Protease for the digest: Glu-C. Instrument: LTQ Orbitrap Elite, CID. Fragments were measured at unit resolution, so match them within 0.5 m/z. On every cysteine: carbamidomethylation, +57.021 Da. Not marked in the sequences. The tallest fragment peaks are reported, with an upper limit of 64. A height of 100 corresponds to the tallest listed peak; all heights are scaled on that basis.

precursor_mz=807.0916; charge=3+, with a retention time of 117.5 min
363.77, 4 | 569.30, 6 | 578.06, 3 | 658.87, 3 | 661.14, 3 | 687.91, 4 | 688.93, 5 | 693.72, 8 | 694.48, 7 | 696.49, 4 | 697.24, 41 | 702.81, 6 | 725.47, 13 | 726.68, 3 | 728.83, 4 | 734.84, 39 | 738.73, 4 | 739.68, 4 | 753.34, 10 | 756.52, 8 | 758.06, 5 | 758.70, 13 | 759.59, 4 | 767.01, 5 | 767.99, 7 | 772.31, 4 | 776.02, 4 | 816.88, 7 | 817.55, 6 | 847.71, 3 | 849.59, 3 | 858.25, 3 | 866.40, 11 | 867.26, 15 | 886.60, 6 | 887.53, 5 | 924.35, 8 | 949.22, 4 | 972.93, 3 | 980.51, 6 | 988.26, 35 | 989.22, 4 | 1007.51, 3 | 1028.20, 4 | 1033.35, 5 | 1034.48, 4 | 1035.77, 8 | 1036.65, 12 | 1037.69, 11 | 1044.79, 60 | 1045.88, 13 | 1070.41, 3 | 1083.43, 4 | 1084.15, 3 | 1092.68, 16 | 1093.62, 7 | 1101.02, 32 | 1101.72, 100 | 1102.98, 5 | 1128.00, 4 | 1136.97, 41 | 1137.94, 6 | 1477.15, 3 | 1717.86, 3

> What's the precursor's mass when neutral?
A neutral mass of 2418.253 Da follows from (m/z − 1.00728) × 3.

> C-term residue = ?
It is glutamate (E).

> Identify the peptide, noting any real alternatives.
1. (ac)-SKIKLISSDNEEFVVDQLIAE 0.99

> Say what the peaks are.
693.72  b12++
725.47  b6
734.84  b19+++
816.88  b14++
866.40  b15++
886.60  y8
924.35  b16++
988.26  b17++
1035.77  b18-H2O++
1044.79  b18++
1101.02  b19++
1136.97  b20++